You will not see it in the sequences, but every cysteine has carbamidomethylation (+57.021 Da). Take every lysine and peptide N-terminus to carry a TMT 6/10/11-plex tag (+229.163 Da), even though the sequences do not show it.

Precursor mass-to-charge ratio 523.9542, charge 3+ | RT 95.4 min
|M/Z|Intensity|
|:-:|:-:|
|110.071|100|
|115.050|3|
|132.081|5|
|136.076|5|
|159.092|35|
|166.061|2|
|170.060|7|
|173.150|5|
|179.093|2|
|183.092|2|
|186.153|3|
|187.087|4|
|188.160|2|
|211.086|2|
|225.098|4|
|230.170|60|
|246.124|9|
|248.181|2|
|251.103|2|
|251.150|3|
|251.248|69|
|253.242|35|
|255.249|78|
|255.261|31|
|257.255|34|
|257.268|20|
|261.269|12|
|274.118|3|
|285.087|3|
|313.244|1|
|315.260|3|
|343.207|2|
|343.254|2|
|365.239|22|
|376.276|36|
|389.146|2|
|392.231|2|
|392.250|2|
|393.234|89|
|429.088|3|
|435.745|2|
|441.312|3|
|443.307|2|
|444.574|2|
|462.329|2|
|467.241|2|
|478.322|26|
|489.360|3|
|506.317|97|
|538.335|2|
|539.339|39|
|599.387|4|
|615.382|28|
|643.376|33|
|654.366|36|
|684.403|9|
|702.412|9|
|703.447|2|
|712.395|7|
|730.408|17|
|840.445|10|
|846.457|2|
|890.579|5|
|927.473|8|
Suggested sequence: YLHSWDYK, probability 99%
PTMs: only the fixed ones
Mass error: +0.9 ppm
Share of listed intensity explained: 64%
Cleavages seen: 7 of 7
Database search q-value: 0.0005
Precursor neutral mass: 1568.841 Da
Order not shown by the fragments: none
Marked peaks: 110.07 -> Imm-H; 136.08 -> Imm-Y; 159.09 -> Imm-W; 225.10 -> HS internal; 230.17 -> whole tag; 246.12 -> SW-CO internal; 251.15 -> LH internal; 274.12 -> SW internal; 365.24 -> a1; 376.28 -> y1; 389.15 -> SWD internal; 393.23 -> b1; 478.32 -> a2; 506.32 -> b2; 539.34 -> y2; 615.38 -> a3; 643.38 -> b3; 654.37 -> y3; 702.41 -> a4; 712.40 -> b4-H2O; 730.41 -> b4; 840.45 -> y4; 927.47 -> y5

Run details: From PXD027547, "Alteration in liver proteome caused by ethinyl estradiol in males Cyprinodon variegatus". Sampled organism(s): Cyprinodon variegatus. Sample conditions: run type: fraction series; material: liver; sex: male; TMT mix: 5 ethinyl estradiol 100 ng/L pools and 5 solvent control (DMSO) pools; time: 7 days exposure. Proteolysis was carried out with trypsin. Instrument | LTQ Orbitrap Elite.